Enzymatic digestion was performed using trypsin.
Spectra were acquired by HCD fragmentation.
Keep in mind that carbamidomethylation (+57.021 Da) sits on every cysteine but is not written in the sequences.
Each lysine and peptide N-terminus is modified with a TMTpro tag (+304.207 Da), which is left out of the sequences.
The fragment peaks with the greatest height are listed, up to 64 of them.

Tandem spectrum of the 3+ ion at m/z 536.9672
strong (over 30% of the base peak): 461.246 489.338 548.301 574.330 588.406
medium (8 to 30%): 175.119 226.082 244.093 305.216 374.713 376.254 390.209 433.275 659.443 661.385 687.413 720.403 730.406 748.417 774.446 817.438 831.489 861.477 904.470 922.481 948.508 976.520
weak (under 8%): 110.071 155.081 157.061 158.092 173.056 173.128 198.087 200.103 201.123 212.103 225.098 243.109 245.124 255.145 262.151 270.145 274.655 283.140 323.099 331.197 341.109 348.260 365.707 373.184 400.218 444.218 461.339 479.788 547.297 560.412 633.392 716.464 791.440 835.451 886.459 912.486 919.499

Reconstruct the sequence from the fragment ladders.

The precursor m/z of 536.9672 at charge 3+ translates to a neutral mass of 1607.880 Da.

The y series is read from the C-terminus and starts from water plus a proton (19.018):
y1 175.119: +156.101 = R
y2 262.151: +87.032 = S
y3 390.209: +128.058 = Q
y4 461.246: +71.037 = A
y5 574.330: +113.084 = L/I
y6 687.413: +113.083 = L/I
y7 774.446: +87.033 = S
y8 861.477: +87.031 = S
y9 948.508: +87.031 = S
Gap between the last y ion and the whole peptide (MH+): 660.38 = unidentified residues

b series from the N-terminal end, starting value H+ (1.007):
b1 433.275: +432.268 = Q with the terminal +304.21
b2 548.301: +115.026 = D
b3 661.385: +113.084 = L/I
b4 748.417: +87.032 = S
b5 835.451: +87.034 = S
b6 922.481: +87.030 = S

The peptide assignment is QDLSSSILAQSR, for which the calculated mass is 1607.880 Da. The mass differences alone cannot distinguish L from I.

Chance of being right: 99%
Peak assignments: 158.092 (y1-NH3), 173.128 (int(LS-CO)), 175.119 (y1), 200.103 (int(AQ)), 201.123 (int(LS)), 245.124 (y2-NH3), 262.151 (y2), 305.216 (tag ion), 373.184 (y3-NH3), 390.209 (y3), 400.218 (int(LAQS)), 433.275 (b1), 444.218 (y4-NH3), 461.246 (y4), 548.301 (b2), 574.330 (y5), 633.392 (a3), 661.385 (b3), 687.413 (y6), 730.406 (b4-H2O), 748.417 (b4), 774.446 (y7), 817.438 (b5-H2O), 835.451 (b5), 861.477 (y8), 904.470 (b6-H2O), 922.481 (b6), 948.508 (y9)